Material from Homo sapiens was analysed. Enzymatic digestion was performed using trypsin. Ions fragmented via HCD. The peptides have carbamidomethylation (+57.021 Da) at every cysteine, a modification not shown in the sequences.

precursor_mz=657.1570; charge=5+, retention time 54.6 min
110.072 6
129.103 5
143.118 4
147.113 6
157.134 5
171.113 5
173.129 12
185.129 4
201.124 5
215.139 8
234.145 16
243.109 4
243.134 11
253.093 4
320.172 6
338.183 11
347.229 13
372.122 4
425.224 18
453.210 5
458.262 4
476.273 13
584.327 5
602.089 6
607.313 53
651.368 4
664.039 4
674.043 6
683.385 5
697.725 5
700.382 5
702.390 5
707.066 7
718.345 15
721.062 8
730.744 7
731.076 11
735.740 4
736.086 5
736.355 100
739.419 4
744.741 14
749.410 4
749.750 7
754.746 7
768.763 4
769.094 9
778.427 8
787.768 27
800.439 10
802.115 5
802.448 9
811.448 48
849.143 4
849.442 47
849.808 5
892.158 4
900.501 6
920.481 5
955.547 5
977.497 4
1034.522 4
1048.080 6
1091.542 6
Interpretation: SLHDAIMIVRRAIKNDSVVAGGGAIEMELSK isolated at M+1
Reliability: good
Modified residues: none | Molecular formula: C140H242N42O44S2 | Calculated monoisotopic mass: 3279.7432 Da | Bond coverage: 16 of 30 | Protein match: T-complex protein 1 subunit eta (CCT7, Q99832) | Protein positions: 388-418 | Measured neutral mass: 3280.749 Da (M+1 peak)
Peaks accounted for:
147.113 y(1)
234.145 y(2)
347.229 y(3)
476.273 y(4)
607.313 y(5)
736.355 y(6)
849.442 y(7)
425.224 y(7) 2+
920.481 y(8)
977.497 y(9)
1034.522 y(10)
1091.542 y(11)
201.124 b(2)
338.183 b(3)
453.210 b(4)
674.043 b(18) 3+
707.066 b(19) 3+
730.744 b(20) 3+
749.750 b(21) 3+
768.763 b(22) 3+
787.768 b(23) 3+
811.448 b(24) 3+
849.143 b(25) 3+
892.158 b(26) 3+
129.103 y(1)-H2O
458.262 y(4)-H2O
718.345 y(6)-H2O
320.172 b(3)-H2O
173.129 a(2)
143.118 internal-VA-CO
157.134 internal-AI-CO
171.113 internal-VA
185.129 internal-AI
215.139 internal-IE-CO
243.109 internal-AGGG
243.134 internal-IE
253.093 internal-HD
110.072 immonium H
731.076 b(20) 3+ iso1
769.094 b(22) 3+ iso1